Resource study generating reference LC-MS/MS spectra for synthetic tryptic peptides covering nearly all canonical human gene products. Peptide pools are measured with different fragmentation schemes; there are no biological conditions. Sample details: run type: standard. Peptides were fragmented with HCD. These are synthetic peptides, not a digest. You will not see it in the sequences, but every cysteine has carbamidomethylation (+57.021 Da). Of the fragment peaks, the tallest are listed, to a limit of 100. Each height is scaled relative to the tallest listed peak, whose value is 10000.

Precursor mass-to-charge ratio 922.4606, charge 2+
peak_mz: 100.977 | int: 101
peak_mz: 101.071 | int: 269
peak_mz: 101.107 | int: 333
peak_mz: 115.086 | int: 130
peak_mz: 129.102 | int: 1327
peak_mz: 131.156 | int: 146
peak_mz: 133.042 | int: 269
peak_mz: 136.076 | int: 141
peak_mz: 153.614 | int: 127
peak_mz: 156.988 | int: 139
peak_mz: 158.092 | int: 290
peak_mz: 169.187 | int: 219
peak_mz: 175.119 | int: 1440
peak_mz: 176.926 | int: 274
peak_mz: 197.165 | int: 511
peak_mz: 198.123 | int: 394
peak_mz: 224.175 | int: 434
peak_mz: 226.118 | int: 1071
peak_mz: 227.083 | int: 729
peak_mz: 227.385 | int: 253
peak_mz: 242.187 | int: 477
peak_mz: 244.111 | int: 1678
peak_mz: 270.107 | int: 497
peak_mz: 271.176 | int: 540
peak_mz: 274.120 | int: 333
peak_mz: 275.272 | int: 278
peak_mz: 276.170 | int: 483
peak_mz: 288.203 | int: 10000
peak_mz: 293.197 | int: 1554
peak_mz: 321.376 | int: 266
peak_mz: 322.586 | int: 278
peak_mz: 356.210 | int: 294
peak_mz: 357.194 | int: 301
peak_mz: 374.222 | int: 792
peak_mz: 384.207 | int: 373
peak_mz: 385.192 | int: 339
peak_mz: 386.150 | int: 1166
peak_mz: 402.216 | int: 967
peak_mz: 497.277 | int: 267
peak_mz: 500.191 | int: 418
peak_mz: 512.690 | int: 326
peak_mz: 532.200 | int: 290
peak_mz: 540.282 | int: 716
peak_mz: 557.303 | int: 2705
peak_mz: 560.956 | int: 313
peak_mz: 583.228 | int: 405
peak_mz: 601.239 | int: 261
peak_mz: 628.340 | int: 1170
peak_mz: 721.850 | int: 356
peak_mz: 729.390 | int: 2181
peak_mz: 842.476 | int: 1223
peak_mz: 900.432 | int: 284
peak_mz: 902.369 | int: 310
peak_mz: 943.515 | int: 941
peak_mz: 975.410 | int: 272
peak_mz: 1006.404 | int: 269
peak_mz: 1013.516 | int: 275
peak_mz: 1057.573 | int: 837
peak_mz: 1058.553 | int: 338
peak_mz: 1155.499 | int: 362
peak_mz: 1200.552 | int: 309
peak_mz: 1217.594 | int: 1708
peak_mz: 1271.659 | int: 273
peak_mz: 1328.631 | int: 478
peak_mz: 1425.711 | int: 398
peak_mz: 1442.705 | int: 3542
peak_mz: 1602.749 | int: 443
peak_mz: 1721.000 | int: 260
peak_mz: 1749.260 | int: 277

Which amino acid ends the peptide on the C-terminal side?
R (arginine).

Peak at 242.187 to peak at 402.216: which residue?
The step is 160.029; cysteine (C) with carbamidomethylation has residue mass 160.031 and matches it.

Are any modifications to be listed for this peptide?
No modification to report.

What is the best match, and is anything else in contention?
KLCPQCNTITAPGDLR [confident]

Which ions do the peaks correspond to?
{"y1": 175.119, "y2": 288.203, "y5": 557.303, "y6": 628.340, "y7": 729.390, "y8": 842.476, "y9": 943.515, "y10": 1057.573, "y11": 1217.594, "y13": 1442.705, "y13^2+": 721.850, "y14": 1602.749, "b2": 242.187, "b3": 402.216, "y1-NH3": 158.092, "y2-NH3": 271.176, "y5-NH3": 540.282, "y11-NH3": 1200.552, "y12-NH3": 1328.631, "b2-H2O": 224.175, "b3-H2O": 384.207, "b3-NH3": 385.192, "a1": 101.107, "a3": 374.222, "int(PQ-CO)": 198.123, "int(PQ)": 226.118, "int(PGD)": 270.107, "int(LC)": 274.120, "int(CPQ)": 386.150, "int(PQCN)": 500.191, "int(PQCNT)": 601.239, "immonium Q": 101.071, "immonium C(cam)": 133.042}

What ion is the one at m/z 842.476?
m/z: 842.476 | Ion: y8 | Description: the last 8 residues (ITAPGDLR), charge 1+

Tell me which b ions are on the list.
b2 and b3.

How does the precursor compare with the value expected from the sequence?
Theoretical m/z = 922.4613, thus error = -0.8 ppm.